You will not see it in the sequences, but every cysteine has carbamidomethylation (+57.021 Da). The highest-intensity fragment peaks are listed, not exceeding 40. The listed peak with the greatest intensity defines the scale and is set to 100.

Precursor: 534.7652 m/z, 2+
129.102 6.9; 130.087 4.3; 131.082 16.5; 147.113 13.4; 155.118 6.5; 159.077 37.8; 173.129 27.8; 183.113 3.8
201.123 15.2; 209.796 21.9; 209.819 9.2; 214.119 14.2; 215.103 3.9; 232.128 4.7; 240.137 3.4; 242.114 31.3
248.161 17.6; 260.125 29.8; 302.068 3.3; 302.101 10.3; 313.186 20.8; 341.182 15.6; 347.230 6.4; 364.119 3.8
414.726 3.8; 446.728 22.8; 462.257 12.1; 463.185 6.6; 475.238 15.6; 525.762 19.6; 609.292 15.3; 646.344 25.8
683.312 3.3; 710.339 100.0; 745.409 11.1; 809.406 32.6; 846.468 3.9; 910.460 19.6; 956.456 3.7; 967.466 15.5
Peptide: TGTVTM[Oxidation]DVTK
Match probability: 0.99
PTMs: oxidation on M6
Chemical formula: C43H77N11O18S
Calculated mass: 1067.5169 Da
Precursor error: -1.0 ppm
Matched intensity: 81%
From protein: Large ribosomal subunit protein uL1 (rplA, A0A3S6QSG1)
Protein positions: 142-151
Species: Liquorilactobacillus hordei
Observed mass: 1067.516 Da
Order not shown by the fragments: T1-G2
Fragment annotation: 129.10: y1-H2O+, 130.09: y1-NH3+, 131.08: a2+, 147.11: y1+, 159.08: b2+, 173.13: internal TV-CO, 183.11: internal TV-H2O, 201.12: internal TV, 215.10: internal DV, 232.13: a3+, 242.11: b3-H2O+, 248.16: y2+, 260.13: b3+, 341.18: b4-H2O+, 347.23: y3+, 364.12: internal TM[Oxidation]D, 446.73: y8-H2O++, 462.26: y4+, 463.19: internal VTM[Oxidation]D, 475.24: y9-H2O++, 525.76: precursor-H2O++, 609.29: y5+, 646.34: y6-CH4SO+, 710.34: y6+, 745.41: y7-CH4SO+, 809.41: y7+, 910.46: y8+

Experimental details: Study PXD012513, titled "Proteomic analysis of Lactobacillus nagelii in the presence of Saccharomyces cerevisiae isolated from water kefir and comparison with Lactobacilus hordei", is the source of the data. Experimental condition: organism: Liquorilactobacillus hordei; strain: TMW 1.1822; material: whole culture cells; treatment: none (single culture); time: 10 hour; medium: water kefir medium. The protein sample was treated with trypsin for digestion. The instrument in this experiment was Q Exactive HF; ions were fragmented by HCD.